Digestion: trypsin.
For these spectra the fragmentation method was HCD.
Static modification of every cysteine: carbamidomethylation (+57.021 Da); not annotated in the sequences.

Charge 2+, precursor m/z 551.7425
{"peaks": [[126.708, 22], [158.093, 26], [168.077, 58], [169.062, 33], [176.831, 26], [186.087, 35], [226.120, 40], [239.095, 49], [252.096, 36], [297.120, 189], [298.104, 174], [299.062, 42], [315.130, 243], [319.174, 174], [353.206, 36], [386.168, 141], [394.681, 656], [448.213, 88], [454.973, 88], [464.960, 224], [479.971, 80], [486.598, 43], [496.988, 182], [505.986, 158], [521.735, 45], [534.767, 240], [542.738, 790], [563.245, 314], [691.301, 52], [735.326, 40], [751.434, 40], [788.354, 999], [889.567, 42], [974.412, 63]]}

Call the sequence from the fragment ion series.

With m/z 551.7425 and charge 2+, the precursor has a neutral mass of 1101.470 Da.

y fragments, read from the C-terminus, starting with one water and one proton (19.018):
y 319.174: +300.156 = a gap, not read here
y 448.213: +129.039 = E
y 563.245: +115.032 = D
y 691.301: +128.056 = Q
y 788.354: +97.053 = P
y 974.412: +186.058 = a mass that would fit A + D, or E + G
Subtract the last y ion from the whole peptide (MH+): 128.07 = Q

Beginning at a proton (1.007), read the b ions from the N-terminus:
b2 186.087: +185.080 = a mass that would fit A + N, or G + Q
b3 315.130: +129.043 = E

Between the cleavages of b 186.087 and y 974.412, by the precursor mass: 57.01 = G

Putting the steps together: QGEPQDE{300.156}. This is not a full sequence.

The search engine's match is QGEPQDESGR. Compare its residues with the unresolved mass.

300.156: SGR, 300.155 by calculation
Total: 1101.469 Da calculated, 1101.470 Da from the precursor.

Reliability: 0.99
Peak identities:
a2+	158.093
b2-H2O+	168.077
b2-NH3+	169.062
b2+	186.087
int(PQ)	226.120
b3-H2O+	297.120
b3-NH3+	298.104
b3+	315.130
y3+	319.174
y7-NH3++	386.168
y7++	394.681
y4+	448.213
prec-H2O++	542.738
y5+	563.245
y6+	691.301
y7+	788.354
y9+	974.412